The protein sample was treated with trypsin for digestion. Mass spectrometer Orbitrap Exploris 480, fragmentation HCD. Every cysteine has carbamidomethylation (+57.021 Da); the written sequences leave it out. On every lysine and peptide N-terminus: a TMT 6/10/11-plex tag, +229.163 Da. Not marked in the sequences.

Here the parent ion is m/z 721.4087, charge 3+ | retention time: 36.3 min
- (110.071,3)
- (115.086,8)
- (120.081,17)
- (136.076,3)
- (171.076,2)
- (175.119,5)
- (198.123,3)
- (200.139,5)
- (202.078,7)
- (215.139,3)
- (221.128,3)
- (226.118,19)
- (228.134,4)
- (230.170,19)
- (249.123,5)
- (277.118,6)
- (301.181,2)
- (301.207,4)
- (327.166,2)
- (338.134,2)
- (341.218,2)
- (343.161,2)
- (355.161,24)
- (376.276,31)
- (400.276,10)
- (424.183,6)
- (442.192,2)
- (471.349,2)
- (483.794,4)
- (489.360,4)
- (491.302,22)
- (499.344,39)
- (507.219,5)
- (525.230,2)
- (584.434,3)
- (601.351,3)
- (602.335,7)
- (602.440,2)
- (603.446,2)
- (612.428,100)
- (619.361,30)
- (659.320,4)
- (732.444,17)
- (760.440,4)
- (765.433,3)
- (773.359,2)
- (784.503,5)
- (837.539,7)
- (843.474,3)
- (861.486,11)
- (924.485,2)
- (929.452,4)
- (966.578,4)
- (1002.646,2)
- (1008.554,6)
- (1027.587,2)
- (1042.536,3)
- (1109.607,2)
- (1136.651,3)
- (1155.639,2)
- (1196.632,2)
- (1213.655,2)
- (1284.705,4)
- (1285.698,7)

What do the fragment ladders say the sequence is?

Since the precursor at m/z 721.4087 has charge 3+, its neutral mass is 2161.204 Da.

y ions: C-terminus first, starting mass water plus a proton (19.018):
y1 376.276: +357.258 = K(+229.16)
y2 491.302: +115.026 = D
y3 619.361: +128.059 = Q
y4 732.444: +113.083 = L/I
y5 861.486: +129.042 = E
y6 1008.554: +147.068 = F
y7 1109.607: +101.053 = T
y8 1196.632: +87.025 = S
Difference between MH+ and the last y ion: 965.58 = an unresolved gap

b ladder, starting at 1.007 for a proton, read from the N-terminus:
b1 301.207: +300.200 = A with the terminal +229.16
b2 400.276: +99.069 = V
b3 499.344: +99.068 = V
b4 612.428: +113.084 = L/I
b6 837.539: +225.111 = a gap that may be P + Q (this step gives no order)
b7 966.578: +129.039 = E

So far the sequence reads AVVL{225.111}ESTFELQDK, with masses in place of the unread parts. Mass does not tell L from I, so L stands for either.

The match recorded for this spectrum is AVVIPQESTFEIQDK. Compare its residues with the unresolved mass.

The gap of 225.111 is PQ, calculated 225.111.
Its calculated mass is 2161.204 Da, and the precursor gives 2161.204.

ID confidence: 99%
Fragment matches: 612.43 [b4+] | 499.34 [b3+] | 376.28 [y1+] | 619.36 [y3+] | 355.16 [int(PQE)] | 491.30 [y2+] | 230.17 [whole tag] | 226.12 [int(PQ)] | 732.44 [y4+] | 120.08 [immonium F] | 861.49 [y5+] | 400.28 [b2+] | 602.34 [y3-NH3+] | 837.54 [b6+] | 277.12 [int(FE)] | 1008.55 [y6+] | 249.12 [int(TF)] | 966.58 [b7+] | 301.21 [b1+] | 1284.71 [b10-NH3+] | 584.43 [a4+] | 221.13 [int(TF-CO)] | 843.47 [y5-H2O+] | 1136.65 [b9-H2O+] | 198.12 [int(PQ-CO)] | 601.35 [y3-H2O+] | 471.35 [a3+] | 1196.63 [y8+] | 1109.61 [y7+] | 301.18 [y3-H2O++] | 442.19 [int(PQES)]